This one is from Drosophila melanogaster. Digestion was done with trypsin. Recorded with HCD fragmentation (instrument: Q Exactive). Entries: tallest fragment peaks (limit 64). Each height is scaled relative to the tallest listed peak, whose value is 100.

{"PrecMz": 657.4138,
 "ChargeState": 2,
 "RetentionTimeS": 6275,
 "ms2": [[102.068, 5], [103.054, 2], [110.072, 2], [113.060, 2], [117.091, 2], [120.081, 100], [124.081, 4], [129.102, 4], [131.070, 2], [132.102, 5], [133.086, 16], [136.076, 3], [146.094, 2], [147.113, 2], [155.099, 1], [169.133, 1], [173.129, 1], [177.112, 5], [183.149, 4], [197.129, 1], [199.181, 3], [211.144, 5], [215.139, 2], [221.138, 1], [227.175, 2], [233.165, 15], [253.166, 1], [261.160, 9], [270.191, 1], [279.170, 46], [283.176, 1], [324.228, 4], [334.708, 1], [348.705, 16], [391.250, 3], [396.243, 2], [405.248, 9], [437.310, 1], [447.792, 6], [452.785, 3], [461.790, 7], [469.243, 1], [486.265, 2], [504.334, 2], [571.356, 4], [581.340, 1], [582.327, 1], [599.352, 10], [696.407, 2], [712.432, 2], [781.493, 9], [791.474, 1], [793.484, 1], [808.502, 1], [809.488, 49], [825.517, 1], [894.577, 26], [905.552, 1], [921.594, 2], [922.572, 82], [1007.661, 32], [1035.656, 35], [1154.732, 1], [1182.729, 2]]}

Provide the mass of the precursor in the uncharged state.
Using (m/z − 1.00728) × 2, the mass is 1312.813 Da.

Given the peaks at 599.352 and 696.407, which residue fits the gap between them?
A residue mass of 97.053, that of proline (P), matches the observed gap of 97.055.

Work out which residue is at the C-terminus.
It is leucine or isoleucine (L/I).

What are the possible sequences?
LRESLPLLIFL
Match probability: 0.99

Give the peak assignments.
| m/z | ion |
|---|---|
| 120.081 | imm(F) |
| 132.102 | y1 |
| 183.149 | int LP-28 |
| 199.181 | int LL-28 |
| 211.144 | int LP |
| 227.175 | int LL |
| 253.166 | b2-17 |
| 261.160 | y2-18 |
| 270.191 | b2 |
| 279.170 | y2 |
| 324.228 | int LPL |
| 348.705 | b6(2+) |
| 396.243 | b7-18(2+) |
| 405.248 | b7(2+) |
| 437.310 | int LPLL |
| 452.785 | b8-18(2+) |
| 461.790 | b8(2+) |
| 469.243 | b4-17 |
| 486.265 | b4 |
| 571.356 | a5 |
| 581.340 | b5-18 |
| 582.327 | b5-17 |
| 599.352 | b5 |
| 696.407 | b6 |
| 781.493 | a7 |
| 791.474 | b7-18 |
| 809.488 | b7 |
| 894.577 | a8 |
| 905.552 | b8-17 |
| 922.572 | b8 |
| 1007.661 | a9 |
| 1035.656 | b9 |
| 1154.732 | a10 |
| 1182.729 | b10 |

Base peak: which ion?
The m/z 120.081 peak is imm(F), meaning the immonium ion of phenylalanine.